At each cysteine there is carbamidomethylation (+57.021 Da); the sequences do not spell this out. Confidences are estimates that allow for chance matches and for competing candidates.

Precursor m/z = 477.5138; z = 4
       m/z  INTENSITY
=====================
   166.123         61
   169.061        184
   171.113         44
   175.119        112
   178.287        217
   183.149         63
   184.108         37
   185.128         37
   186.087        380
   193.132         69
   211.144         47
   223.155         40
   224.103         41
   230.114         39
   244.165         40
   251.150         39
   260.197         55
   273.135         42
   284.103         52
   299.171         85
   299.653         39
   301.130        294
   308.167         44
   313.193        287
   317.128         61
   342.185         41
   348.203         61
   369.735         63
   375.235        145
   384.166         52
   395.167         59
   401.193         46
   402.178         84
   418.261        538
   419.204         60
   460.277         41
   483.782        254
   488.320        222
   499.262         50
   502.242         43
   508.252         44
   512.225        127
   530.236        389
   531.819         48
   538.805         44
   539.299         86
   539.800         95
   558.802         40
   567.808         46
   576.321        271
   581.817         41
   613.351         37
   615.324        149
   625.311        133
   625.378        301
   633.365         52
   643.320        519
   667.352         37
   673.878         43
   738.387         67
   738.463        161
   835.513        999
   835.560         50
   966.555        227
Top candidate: YHTQLLGQMPLHISLR [high]
Modifications: none
Precursor error: +0.7 ppm
Bond coverage: 12 of 15
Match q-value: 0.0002
Protein match: Iron-sulfur cluster carrier protein (mrp, P0AF08)
Taxon: Escherichia coli
Stretches of unproven order: Y1-H2, G7-Q8, S14-L15
Peak identities: internal LG (171.11); y1 (175.12); internal PL-CO (183.15); internal GQ (186.09); internal PL (211.14); internal LH-CO (223.16); internal TQ (230.11); internal LH (251.15); a2 (273.14); internal LGQ (299.17); b2 (301.13); y5(2+) (313.19); internal GQM (317.13); internal MPL (342.19); internal PLH (348.20); y6(2+) (369.74); y3 (375.24); b3-H2O (384.17); b3 (402.18); y7(2+) (418.26); y8(2+) (483.78); y4 (488.32); a4 (502.24); b4-H2O (512.23); b4 (530.24); y9-H2O(2+) (538.81); y9-NH3(2+) (539.30); y9-NH3(2+)+i (539.80); y10-NH3(2+) (567.81); y10(2+) (576.32); a5 (615.32); b5-H2O (625.31); y5 (625.38); b5 (643.32); b6-H2O (738.39); y6 (738.46); y7 (835.51); y8 (966.56)

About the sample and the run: The sample material stems from Escherichia coli. Sample details: run type: fraction series; strain: K12; material: affinity pull-down eluate from cell lysate; genotype: SPA-tagged nusG; treatment: anti-FLAG pull-down, bait NusG; extract: sulfo-SDA crosslinked tryptic peptides, peptide size exclusion fraction; fraction: SEC fraction 08. Proteins were subjected to digestion with trypsin. Instrument = Orbitrap Fusion Lumos.